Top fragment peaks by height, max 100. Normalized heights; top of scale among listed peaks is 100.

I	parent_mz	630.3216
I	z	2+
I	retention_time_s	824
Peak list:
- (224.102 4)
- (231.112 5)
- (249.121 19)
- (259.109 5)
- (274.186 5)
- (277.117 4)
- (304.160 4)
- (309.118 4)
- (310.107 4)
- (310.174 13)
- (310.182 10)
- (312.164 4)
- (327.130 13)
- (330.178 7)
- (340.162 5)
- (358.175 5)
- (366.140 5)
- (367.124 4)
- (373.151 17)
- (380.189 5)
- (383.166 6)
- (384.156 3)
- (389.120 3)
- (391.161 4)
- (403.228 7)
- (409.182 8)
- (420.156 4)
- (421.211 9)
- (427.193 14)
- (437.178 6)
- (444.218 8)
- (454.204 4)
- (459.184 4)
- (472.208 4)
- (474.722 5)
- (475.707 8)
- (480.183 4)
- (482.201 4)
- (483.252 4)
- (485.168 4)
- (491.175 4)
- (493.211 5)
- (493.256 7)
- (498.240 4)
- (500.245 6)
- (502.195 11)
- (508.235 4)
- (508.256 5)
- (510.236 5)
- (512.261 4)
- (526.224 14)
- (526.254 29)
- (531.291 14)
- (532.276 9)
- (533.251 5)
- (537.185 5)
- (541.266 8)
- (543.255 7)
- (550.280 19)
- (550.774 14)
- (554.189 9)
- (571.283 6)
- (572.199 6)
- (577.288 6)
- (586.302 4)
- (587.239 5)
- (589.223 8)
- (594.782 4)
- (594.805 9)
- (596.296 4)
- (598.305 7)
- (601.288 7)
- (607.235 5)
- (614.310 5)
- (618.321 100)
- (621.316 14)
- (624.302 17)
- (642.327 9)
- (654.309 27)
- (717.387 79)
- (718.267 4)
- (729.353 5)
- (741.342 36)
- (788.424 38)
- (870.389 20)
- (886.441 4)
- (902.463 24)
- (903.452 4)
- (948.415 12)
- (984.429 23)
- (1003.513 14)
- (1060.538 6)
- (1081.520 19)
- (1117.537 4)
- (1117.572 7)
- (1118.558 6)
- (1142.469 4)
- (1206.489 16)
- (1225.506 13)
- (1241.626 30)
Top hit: AAGGTNAVSQEVR
Assignment confidence: confident
Modified residues: none
Molecular formula: C50H86N18O20
Calculated mass: 1258.6266 Da
Explained intensity: 43%
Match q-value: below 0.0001
Taxon: Brucella abortus
Residues the ladder does not order: V12-R13
Explained peaks:
274.19 → y2
403.23 → y3
531.29 → y4
618.32 → y5
717.39 → y6
788.42 → y7
902.46 → y8
1003.51 → y9
1060.54 → y10
1117.57 → y11
594.81 → y12²⁺
358.18 → b5
472.21 → b6
543.26 → b7
642.33 → b8
729.35 → b9
601.29 → y5-NH3
493.26 → y9-H2O²⁺
550.28 → y11-H2O²⁺
550.77 → y11-NH3²⁺
340.16 → b5-H2O
454.20 → b6-H2O
526.22 → b7-NH3
624.30 → b8-H2O
330.18 → a5
444.22 → a6
621.32 → parent-H2O²⁺
Likely co-fragmented peptide: EFNESQSEYK/2 at m/z 630.77, with b2 277.12, y2 310.17, b3 391.16, y4 526.25, b5 607.24, y5 654.31, y6 741.34, y7 870.39, y8 984.43

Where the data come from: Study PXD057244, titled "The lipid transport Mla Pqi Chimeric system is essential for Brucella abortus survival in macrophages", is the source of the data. The sample is from Brucella abortus. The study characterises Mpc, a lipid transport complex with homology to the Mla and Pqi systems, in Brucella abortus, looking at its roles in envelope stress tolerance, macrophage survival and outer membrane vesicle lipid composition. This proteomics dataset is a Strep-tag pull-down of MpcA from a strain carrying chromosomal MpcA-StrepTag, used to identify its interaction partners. Recorded for this sample: material: cell lysate; extract: Strep-tag affinity pull-down of MpcA (MagStrep XT beads). The peptides come from proteins digested with trypsin. The spectra were recorded on timsTOF Pro.